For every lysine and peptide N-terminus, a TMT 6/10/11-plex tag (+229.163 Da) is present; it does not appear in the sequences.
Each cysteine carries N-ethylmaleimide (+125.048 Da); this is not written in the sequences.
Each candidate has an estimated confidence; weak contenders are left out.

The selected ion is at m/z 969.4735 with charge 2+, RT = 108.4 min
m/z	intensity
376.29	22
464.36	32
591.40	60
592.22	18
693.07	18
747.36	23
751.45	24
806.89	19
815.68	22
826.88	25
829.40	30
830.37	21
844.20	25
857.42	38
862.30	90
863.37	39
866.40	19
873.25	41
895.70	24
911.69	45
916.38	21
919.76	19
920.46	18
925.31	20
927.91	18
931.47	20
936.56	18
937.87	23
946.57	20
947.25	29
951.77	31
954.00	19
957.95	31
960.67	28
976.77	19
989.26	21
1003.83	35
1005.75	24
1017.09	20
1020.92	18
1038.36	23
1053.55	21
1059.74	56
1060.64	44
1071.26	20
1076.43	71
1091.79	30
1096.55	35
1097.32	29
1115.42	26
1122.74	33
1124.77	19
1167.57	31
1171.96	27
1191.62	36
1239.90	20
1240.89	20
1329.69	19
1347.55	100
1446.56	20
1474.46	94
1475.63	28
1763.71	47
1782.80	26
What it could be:
1) SFPGEDIWADVMADR - 90%
Elemental formula: C83[13C]4H129N20[15N]O27S
Error: +6.8 ppm
Explained intensity: 37%
Bonds covered: 6 of 14
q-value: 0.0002
From protein: NAD-dependent protein deacetylase sirtuin-3 (Sirt3, Q8R104)
Precursor neutral mass: 1936.932 Da
Residues the ladder does not order: S1-F2, P3-E5, I7-D10, M12-D14
Annotation:
* 1347.55 = b10
* 1474.46 = y13
* 862.30 = b6
* 1076.43 = y9
* 591.40 = y5
* 1763.71 = b14
* 863.37 = b6 M+1
* 1191.62 = y10
* 464.36 = b2
* 960.67 = precursor-18^2
* 1475.63 = y13 M+1
* 844.20 = b6-18
* 747.36 = b5
* 1446.56 = b11
* 1329.69 = b10-18
* 592.22 = y5 M+1

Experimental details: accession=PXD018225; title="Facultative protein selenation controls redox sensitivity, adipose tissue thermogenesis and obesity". Species: Mus musculus. The proteins had been digested by trypsin. Data were collected with CID fragmentation on LTQ Orbitrap Velos. Low-resolution MS/MS; allow 0.5 m/z on fragment masses.